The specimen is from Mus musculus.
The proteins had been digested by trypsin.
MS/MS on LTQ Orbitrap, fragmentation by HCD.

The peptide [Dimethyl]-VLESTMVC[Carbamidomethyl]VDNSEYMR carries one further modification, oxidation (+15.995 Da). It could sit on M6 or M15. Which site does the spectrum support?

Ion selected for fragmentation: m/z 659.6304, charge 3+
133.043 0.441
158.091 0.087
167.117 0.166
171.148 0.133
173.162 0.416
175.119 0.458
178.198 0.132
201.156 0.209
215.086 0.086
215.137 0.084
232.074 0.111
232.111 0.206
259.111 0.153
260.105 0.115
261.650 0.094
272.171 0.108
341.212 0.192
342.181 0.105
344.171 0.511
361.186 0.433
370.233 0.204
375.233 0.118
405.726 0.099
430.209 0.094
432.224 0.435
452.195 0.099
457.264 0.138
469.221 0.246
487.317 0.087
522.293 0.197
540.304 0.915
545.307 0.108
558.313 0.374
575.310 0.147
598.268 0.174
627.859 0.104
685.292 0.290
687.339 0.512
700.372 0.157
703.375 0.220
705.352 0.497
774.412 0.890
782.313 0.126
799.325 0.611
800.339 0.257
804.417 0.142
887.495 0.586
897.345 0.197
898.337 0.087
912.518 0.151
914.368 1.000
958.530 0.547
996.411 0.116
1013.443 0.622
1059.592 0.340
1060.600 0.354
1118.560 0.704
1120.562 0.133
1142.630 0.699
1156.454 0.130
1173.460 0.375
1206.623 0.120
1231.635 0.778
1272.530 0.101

Agreement with y6 at 799.325, y7 at 914.368 and y8 at 1013.443 is found for M6 but not for M15. The modification is placed on M6, which gives [Dimethyl]-VLESTM[Oxidation]VC[Carbamidomethyl]VDNSEYMR.

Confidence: 90%
Interpreted peaks: immonium C(cam) (133.043) | y1-NH3 (158.091) | y1 (175.119) | VC[Carbamidomethyl]-CO internal (232.111) | VC[Carbamidomethyl] internal (260.105) | b3 (370.233) | y3-NH3 (452.195) | b4 (457.264) | y3 (469.221) | b5-H2O (540.304) | b5 (558.313) | y4 (598.268) | y5 (685.292) | b6-H2O (687.339) | b6 (705.352) | y6-NH3 (782.313) | y6 (799.325) | b7 (804.417) | y7-NH3 (897.345) | y7 (914.368) | y8-NH3 (996.411) | y8 (1013.443) | y9-NH3 (1156.454) | y9 (1173.460) | y10 (1272.530)